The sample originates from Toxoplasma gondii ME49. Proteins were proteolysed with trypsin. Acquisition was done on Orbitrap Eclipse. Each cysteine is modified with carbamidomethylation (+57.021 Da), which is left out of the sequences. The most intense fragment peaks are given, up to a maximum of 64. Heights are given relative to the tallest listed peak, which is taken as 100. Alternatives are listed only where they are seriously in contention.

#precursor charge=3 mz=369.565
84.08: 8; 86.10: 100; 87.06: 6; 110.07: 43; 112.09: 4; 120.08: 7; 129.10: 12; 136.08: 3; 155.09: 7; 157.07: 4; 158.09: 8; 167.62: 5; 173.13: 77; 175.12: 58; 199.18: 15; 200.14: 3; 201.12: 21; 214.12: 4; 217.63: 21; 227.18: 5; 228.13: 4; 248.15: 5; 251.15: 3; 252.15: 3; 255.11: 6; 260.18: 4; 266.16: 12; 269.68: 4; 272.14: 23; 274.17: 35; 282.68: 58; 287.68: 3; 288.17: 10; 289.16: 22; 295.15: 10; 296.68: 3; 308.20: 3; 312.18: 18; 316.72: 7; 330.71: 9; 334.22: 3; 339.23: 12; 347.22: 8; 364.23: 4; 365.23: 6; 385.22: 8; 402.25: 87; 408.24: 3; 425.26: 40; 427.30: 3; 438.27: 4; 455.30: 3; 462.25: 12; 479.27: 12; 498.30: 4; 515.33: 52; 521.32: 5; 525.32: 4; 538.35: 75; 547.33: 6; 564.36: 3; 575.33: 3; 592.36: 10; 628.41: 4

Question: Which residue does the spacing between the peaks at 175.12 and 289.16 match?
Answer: The gap equals 114.04 and corresponds to asparagine (N), which has a residue mass of 114.04.

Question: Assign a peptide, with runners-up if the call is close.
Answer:
1. HKVNILINR, 0.99

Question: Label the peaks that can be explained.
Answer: 86.10 [immonium L/I], 402.25 [y3], 175.12 [y1], 515.33 [y4], 110.07 [immonium H], 272.14 [y2-NH3], 289.16 [y2], 199.18 [int(IL-CO)], 479.27 [b4], 266.16 [b2], 462.25 [b4-NH3], 592.36 [b5], 288.17 [b5-NH3++], 84.08 [immonium K-NH3], 347.22 [b3-H2O], 385.22 [y3-NH3], 158.09 [y1-NH3], 87.06 [immonium N], 365.23 [b3], 248.15 [b2-H2O], 227.18 [int(IL)], 112.09 [immonium R-NH3], 214.12 [int(VN)], 628.41 [y5], 228.13 [int(NI)], 498.30 [y4-NH3], 296.68 [b5++], 287.68 [b5-H2O++], 455.30 [int(KVNI)], 200.14 [int(NI-CO)], 564.36 [a5], 575.33 [b5-NH3]

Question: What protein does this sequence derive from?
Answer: Transmembrane protein (TGME49_226380, S8EXL5), residues 175 to 183.

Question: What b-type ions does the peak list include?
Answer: b2, b3, b4 and b5.

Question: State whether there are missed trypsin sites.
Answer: Yes; the enzyme missed 1, after K2.